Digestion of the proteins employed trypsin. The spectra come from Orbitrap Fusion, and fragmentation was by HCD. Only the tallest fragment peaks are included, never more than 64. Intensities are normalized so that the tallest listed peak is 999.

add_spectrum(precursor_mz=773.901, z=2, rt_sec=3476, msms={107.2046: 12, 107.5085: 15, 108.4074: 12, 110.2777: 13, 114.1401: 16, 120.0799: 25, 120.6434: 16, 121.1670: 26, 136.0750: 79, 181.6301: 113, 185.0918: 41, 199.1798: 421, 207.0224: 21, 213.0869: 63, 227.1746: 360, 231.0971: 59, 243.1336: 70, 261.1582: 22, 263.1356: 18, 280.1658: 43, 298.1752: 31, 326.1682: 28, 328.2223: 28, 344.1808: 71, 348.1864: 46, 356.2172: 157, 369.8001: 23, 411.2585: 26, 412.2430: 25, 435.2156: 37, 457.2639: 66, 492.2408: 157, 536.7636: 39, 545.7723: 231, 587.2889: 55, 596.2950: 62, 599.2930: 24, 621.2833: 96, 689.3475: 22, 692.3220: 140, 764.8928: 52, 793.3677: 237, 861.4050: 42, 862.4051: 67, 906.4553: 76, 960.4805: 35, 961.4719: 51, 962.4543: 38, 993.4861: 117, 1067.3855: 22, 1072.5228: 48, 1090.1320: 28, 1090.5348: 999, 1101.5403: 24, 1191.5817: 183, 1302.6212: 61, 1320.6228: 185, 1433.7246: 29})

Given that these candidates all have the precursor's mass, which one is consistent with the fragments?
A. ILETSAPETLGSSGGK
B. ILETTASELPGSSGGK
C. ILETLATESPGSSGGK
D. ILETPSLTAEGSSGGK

D, i.e. ILETPSLTAEGSSGGK.

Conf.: confident, 99%
Peak assignments:
- y12, 1090.53
- a2, 199.18
- b2, 227.17
- y9, 793.37
- y12++, 545.77
- y14, 1320.62
- y13, 1191.58
- b3, 356.22
- y6, 492.24
- y8, 692.32
- y11, 993.49
- y7, 621.28
- y10, 906.46
- internal-LET, 344.18
- internal-LE, 243.13
- b4, 457.26
- internal-ET-H2O, 213.09
- y13++, 596.30
- y14-H2O, 1302.62
- internal-ET, 231.10
- y13-H2O++, 587.29
- parent-H2O++, 764.89
- y12-H2O, 1072.52
- y4, 348.19
- internal-PSL-H2O, 280.17
- internal-PS, 185.09
- y12-H2O++, 536.76
- y5, 435.22
- internal-PSL, 298.18
- y15, 1433.72
- a3, 328.22
- internal-LET-H2O, 326.17
- y3, 261.16